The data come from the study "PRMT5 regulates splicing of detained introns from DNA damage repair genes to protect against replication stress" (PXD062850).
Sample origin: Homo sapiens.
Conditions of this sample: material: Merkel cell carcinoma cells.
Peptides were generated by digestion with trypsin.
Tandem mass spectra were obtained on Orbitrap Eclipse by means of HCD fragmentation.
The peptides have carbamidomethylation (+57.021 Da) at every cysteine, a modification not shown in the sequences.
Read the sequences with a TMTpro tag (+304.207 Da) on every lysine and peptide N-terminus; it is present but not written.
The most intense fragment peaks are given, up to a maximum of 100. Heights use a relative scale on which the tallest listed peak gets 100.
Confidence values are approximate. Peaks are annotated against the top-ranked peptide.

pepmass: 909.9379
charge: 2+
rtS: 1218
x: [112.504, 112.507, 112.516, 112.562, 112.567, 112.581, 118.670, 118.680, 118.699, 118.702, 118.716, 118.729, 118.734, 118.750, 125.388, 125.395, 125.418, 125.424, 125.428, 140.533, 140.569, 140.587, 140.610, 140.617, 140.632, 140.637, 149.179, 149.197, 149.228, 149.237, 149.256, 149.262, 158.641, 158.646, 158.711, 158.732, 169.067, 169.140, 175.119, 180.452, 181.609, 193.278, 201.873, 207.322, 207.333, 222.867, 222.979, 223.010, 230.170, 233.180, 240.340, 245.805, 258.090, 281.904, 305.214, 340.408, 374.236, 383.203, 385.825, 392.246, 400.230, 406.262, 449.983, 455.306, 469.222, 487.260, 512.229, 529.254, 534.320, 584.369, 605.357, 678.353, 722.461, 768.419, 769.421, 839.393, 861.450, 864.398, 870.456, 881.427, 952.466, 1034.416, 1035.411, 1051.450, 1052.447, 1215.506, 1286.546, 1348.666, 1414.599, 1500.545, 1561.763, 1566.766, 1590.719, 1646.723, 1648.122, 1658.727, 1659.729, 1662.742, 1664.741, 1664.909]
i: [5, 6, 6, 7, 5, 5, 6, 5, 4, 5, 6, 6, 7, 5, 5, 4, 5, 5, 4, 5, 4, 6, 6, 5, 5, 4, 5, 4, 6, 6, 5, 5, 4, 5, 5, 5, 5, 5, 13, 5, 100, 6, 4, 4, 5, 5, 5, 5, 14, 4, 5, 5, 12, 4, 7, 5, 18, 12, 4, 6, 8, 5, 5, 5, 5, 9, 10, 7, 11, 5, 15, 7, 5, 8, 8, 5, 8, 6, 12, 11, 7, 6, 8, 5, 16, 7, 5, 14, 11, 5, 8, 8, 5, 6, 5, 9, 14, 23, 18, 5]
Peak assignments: [(175.12, "y1"), (400.23, "y3"), (487.26, "y4"), (1051.45, "y8"), (406.26, "b1"), (534.32, "b3"), (605.36, "b4"), (768.42, "b5"), (383.20, "y3-NH3"), (1034.42, "y8-NH3"), (305.21, "whole tag"), (1035.41, "y8-NH3 isotope")]
Best match: TGAAYPCFCSPQR
ID confidence: 90%
Molecular formula: C72[13C]7H120N20[15N]2O23S2 | Calculated mass: 1817.8514 Da | Mass error: +5.4 ppm | Cleavages seen: 7 of 12 | Species: Homo sapiens | Order taken from the database: G2-A3, P6-C9, P11-Q12